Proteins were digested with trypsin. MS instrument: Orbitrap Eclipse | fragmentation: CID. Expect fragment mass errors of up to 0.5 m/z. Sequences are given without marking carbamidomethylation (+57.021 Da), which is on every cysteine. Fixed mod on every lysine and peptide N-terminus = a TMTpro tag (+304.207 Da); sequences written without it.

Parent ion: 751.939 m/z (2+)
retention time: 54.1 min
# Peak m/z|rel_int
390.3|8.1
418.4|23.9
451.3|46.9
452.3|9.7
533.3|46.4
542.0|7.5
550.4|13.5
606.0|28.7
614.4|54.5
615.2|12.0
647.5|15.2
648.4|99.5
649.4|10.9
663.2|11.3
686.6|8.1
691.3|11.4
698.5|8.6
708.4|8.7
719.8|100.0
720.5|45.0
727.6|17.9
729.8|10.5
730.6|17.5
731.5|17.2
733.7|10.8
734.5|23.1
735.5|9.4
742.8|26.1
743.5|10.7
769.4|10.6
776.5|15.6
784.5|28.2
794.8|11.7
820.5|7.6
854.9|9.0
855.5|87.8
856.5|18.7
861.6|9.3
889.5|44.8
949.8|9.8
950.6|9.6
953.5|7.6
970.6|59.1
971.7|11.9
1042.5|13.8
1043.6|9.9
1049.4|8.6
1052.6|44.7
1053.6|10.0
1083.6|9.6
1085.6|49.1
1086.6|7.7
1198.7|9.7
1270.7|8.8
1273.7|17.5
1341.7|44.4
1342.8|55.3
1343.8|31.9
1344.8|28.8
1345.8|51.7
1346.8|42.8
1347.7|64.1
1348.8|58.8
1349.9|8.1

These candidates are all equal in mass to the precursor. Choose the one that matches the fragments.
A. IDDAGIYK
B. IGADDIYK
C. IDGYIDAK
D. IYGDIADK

A, IDDAGIYK. How many b and y ions match? 14 for A, 8 for B, 6 for C and 4 for D.

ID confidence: 99%
Marked peaks:
- 390.3: a1
- 418.4: b1
- 451.3: y1
- 452.3: y1 M+1
- 533.3: b2
- 614.4: y2
- 615.2: y2 M+1
- 648.4: b3
- 649.4: b3 M+1
- 727.6: y3
- 776.5: b5
- 784.5: y4
- 855.5: y5
- 856.5: y5 M+1
- 889.5: b6
- 953.5: y6-NH3
- 970.6: y6
- 971.7: y6 M+1
- 1052.6: b7
- 1053.6: b7 M+1
- 1085.6: y7
- 1086.6: y7 M+1